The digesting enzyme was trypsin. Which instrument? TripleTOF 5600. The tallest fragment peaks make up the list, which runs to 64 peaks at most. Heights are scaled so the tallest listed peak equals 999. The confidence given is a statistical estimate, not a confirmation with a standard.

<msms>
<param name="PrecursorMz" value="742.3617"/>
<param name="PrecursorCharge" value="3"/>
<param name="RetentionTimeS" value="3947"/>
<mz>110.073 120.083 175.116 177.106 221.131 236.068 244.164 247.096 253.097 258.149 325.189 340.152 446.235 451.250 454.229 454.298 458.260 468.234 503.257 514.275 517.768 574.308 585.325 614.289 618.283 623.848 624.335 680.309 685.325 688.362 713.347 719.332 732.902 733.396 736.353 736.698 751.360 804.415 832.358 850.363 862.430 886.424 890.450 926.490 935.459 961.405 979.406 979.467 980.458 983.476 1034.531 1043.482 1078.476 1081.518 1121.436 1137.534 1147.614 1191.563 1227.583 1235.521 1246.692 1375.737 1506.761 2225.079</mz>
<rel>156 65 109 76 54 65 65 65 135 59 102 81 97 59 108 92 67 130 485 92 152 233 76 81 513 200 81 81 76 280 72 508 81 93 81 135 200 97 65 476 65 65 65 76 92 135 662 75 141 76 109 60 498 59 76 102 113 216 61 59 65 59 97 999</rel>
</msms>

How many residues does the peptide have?
Residues: 20.

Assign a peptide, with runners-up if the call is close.
1) DHTKPVQEVIVEMTDGGVDR: probable, 90%

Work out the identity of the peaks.
110.07 imm(H), 175.12 y1, 253.10 b2, 325.19 int. PVQ, 446.24 y4, 454.23 int. PVQE, 468.23 b8^2, 503.26 y5, 517.77 b9^2, 574.31 b10^2, 618.28 y6, 623.85 b11^2, 688.36 b12^2, 719.33 y7, 736.35 precursor-H2O^3, 736.70 precursor-NH3^3, 804.42 b14^2, 832.36 y8-H2O, 850.36 y8, 890.45 b16^2, 935.46 b8, 961.41 y9-H2O, 979.41 y9, 1034.53 b9, 1078.48 y10, 1147.61 b10, 1191.56 y11, 1246.69 b11, 1375.74 b12, 1506.76 b13, 2225.08 precursor